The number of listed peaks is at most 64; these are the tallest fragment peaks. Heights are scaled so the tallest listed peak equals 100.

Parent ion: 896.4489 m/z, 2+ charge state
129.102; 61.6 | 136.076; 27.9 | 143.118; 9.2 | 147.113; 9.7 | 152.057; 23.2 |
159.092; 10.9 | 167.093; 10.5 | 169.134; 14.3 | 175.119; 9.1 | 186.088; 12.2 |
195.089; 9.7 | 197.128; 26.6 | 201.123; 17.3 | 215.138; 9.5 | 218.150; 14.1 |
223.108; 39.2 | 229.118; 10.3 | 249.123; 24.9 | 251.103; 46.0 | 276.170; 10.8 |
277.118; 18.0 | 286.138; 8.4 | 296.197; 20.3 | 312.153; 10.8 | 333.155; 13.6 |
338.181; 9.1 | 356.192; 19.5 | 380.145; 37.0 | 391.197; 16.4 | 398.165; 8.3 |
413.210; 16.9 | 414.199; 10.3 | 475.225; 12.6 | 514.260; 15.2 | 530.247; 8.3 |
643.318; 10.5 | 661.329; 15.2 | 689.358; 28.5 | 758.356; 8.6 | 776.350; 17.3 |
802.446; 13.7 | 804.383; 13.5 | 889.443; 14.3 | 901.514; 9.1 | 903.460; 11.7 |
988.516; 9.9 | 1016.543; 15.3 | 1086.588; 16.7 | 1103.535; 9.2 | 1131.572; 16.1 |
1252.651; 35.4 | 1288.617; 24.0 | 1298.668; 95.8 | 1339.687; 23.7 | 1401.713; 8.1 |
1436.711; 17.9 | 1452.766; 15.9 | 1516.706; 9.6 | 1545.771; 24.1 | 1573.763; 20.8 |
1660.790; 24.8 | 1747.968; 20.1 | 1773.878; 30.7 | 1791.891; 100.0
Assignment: KFDLGQDVIDFTGHSL [0.99]
Mods: none; Formula: C81H122N20O26; Monoisotopic mass: 1790.8839 Da; Intensity explained: 41%; Bond coverage: 13 of 15; Protein: Rab GDP dissociation inhibitor beta (Gdi2, Q61598); Residues: 174-189; Taxon: Mus musculus; Observed mass: 1790.883 Da; Termini: one end was not made by the enzyme
Matched peaks:
201.123: y(2)-H2O
276.170: b(2)
286.138: internal DLG
338.181: y(3)-H2O
356.192: y(3)
391.197: b(3)
413.210: y(4)
414.199: internal DLGQ
514.260: y(5)
643.318: y(6)-H2O
661.329: y(6)
689.358: b(6)
758.356: y(7)-H2O
776.350: y(7)
804.383: b(7)
889.443: y(8)
903.460: b(8)
988.516: y(9)
1016.543: b(9)
1103.535: y(10)
1131.572: b(10)
1288.617: y(12)
1401.713: y(13)
1436.711: b(13)
1516.706: y(14)
1545.771: a(14)
1573.763: b(14)
1660.790: b(15)
1791.891: parent

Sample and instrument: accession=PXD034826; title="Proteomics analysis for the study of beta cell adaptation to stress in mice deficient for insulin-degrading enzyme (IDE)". Species sampled: Mus musculus. The sample: strain: NOD; material: pancreatic islets. Proteolysis: trypsin. The instrument was timsTOF. These are deconvoluted peaks, so an ion of higher charge, the precursor included, can appear at its 1+ m/z.